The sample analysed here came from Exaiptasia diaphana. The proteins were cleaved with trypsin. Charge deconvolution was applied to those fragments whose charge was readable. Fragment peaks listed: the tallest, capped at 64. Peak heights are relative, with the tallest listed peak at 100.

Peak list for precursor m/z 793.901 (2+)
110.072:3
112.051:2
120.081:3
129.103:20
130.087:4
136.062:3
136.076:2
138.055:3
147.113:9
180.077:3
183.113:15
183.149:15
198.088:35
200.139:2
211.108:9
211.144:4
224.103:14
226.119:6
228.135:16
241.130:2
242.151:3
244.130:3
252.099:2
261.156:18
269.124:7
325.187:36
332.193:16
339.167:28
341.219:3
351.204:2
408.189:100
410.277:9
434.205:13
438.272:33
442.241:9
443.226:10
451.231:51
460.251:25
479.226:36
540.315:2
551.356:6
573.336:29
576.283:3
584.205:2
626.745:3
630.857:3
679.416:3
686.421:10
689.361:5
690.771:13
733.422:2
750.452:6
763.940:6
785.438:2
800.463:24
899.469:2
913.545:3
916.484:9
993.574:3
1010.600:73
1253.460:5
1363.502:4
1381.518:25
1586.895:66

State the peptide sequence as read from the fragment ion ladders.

The precursor, m/z 793.901 with charge state 2+, has neutral mass 1585.787 Da.

y series, read from the C-terminus, starting from water plus a proton (19.018):
y1 147.113: +128.095 = K
y2 261.156: +114.043 = N
y3 332.193: +71.037 = A
y4 460.251: +128.058 = Q
y5 573.336: +113.085 = L/I
y6 686.421: +113.085 = L/I
y7 800.463: +114.042 = N
y8 913.545: +113.082 = L/I
y9 1010.600: +97.055 = P
How far from the last y ion to MH+? 576.19 = residues not identified by this step

Beginning at a proton (1.007), read the b ions from the N-terminus:
b? 211.108: +210.101 = residues not identified by this step
b? 339.167: +128.059 = Q

Across the two ladders, b 339.167 to the complement of y 1010.600: 238.03 = residues not identified by this step

Result: [210.101]Q[238.03]PLNLLQANK, incomplete where a mass is shown. L stands for leucine or isoleucine, which have the same mass.

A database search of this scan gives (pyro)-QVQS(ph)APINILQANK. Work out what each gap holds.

- (pyro)-QV: calculated 210.100, observed 210.101
- S(ph)A: calculated 238.035, observed 238.03
Its calculated mass is 1585.787 Da, and the precursor gives 1585.787.

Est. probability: 0.99
Fragment ions: y1-H2O 129.103, y1-NH3 130.087, y1 147.113, a2 183.113, PI-CO internal 183.149, VQ-CO internal 200.139, b2 211.108, PI internal 211.144, VQ internal 228.135, LQ internal 242.151, y2-NH3 244.130, y2 261.156, PIN internal 325.187, y3 332.193, b3 339.167, INI internal 341.219, b4-H3PO4 408.189, PINI internal 438.272, y4-H2O 442.241, y4-NH3 443.226, y4 460.251, b5-H3PO4 479.226, PINIL internal 551.356, y5 573.336, b6-H3PO4 576.283, PINILQ internal 679.416, y6 686.421, b7-H3PO4 689.361, y7 800.463, y8 913.545, b9-H3PO4 916.484, y9-NH3 993.574, y9 1010.600